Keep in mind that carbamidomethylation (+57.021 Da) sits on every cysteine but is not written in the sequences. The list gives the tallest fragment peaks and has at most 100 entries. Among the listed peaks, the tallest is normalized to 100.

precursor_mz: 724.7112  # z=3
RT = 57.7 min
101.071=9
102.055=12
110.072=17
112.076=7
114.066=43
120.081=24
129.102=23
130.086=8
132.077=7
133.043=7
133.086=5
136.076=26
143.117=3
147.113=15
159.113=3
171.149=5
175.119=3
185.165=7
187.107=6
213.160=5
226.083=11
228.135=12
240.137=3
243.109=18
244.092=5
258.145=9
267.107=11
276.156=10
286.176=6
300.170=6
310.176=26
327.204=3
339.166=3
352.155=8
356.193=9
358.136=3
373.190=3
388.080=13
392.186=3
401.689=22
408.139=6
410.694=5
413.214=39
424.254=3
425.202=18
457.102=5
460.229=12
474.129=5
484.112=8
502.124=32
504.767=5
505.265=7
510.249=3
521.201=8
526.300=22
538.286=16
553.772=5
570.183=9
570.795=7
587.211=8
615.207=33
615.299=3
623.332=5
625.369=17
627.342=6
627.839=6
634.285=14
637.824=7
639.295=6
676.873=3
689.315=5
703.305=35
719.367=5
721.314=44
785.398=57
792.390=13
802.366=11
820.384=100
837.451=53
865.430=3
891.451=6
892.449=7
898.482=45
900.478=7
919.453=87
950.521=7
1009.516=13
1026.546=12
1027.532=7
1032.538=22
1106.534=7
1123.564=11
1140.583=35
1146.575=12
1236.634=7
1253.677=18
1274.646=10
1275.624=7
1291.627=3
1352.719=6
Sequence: (+42.01)-AEDYLSVVLNQLCVLHEK, high
Molecular formula: C96H154N24O31S; Theoretical neutral mass: 2171.0933 Da; Precursor error: +8.5 ppm; Explained intensity: 62%; Backbone bonds with an ion: 12 of 17; Protein's organism: Homo sapiens; Stretches of unproven order: A1-S6
Interpreted peaks: imm(Q) (101.07); imm(E) (102.06); imm(H) (110.07); y1-18 (129.10); y1-17 (130.09); imm(C(cam)) (133.04); imm(Y) (136.08); y1 (147.11); int SV-28 (159.11); int VL-28 (185.17); int SV (187.11); int VL (213.16); int LN (228.14); int NQ (243.11); y2-18 (258.15); int HE (267.11); y2 (276.16); int SVV (286.18); int VLN (327.20); int LNQ (356.19); int LCV (373.19); int DYL (392.19); int EDY (408.14); y3 (413.21); y8-18^2 (504.77); y8-17^2 (505.27); int CVLH (510.25); y4 (526.30); y9^2 (570.80); y5 (625.37); y10^2 (627.34); y10^2 M+1 (627.84); y11^2 (676.87); b6-18 (703.31); b6 (721.31); y6 (785.40); b7-18 (802.37); b7 (820.38); a8 (891.45); y7 (898.48); b8 (919.45); y8-17 (1009.52); y8 (1026.55); b9 (1032.54); y9-17 (1123.56); y9 (1140.58); b10 (1146.58); y10-17 (1236.63); y10 (1253.68); b11 (1274.65); y11 (1352.72)

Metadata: Taxonomy: Homo sapiens. The study characterises proteins secreted by human primary macrophages when the non-canonical caspase-4/5 inflammasome is activated by intracellular LPS. Secretomes of LPS-transfected and untreated macrophages were split into an extracellular vesicle fraction (retained above 100 kDa) and a rest-secretome fraction (flow-through concentrated over 10 kDa), and both were analysed by proteomics. Ions fragmented via HCD.